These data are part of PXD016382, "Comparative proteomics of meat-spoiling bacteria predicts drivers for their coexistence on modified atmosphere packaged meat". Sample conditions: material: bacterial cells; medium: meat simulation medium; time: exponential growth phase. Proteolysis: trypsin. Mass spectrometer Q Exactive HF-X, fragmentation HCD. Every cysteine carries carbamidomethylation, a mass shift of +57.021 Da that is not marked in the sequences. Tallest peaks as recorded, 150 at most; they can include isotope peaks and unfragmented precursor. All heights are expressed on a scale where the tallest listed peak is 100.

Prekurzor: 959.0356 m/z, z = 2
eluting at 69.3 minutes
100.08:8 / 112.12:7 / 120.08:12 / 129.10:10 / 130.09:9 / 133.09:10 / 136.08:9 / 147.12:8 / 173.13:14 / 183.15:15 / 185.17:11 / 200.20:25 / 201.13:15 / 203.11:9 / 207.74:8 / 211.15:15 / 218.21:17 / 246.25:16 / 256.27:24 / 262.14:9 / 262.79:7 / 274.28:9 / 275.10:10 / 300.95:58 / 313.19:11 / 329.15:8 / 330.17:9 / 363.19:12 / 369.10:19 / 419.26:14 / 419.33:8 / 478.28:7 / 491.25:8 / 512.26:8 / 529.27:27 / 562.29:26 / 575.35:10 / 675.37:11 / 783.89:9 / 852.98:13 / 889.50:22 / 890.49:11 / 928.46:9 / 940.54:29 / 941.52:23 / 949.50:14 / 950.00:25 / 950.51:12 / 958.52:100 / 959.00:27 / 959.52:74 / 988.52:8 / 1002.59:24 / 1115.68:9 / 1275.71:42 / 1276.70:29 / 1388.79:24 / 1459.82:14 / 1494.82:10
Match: SLEQAICIITLLATQDK
Reliability: 0.99
Formula: C83H145N21O28S | Cleavages seen: 13 of 16 | Taxon: Carnobacterium maltaromaticum | Precursor neutral mass: 1916.057 Da | Order not fixed by the main ion series: S1-L2, T10-L11, T14-Q15
Fragment matches: 1275.71 y11, 529.27 b5, 562.29 y5, 1388.79 y12, 1002.59 y9, 889.50 y8, 201.13 b2, 173.13 a2, 1459.82 y13, 675.37 y6, 313.19 int. QAI, 129.10 y1-H2O, 330.17 b3, 1115.68 y10, 262.14 y2, 130.09 y1-NH3, 491.25 y4, 147.12 y1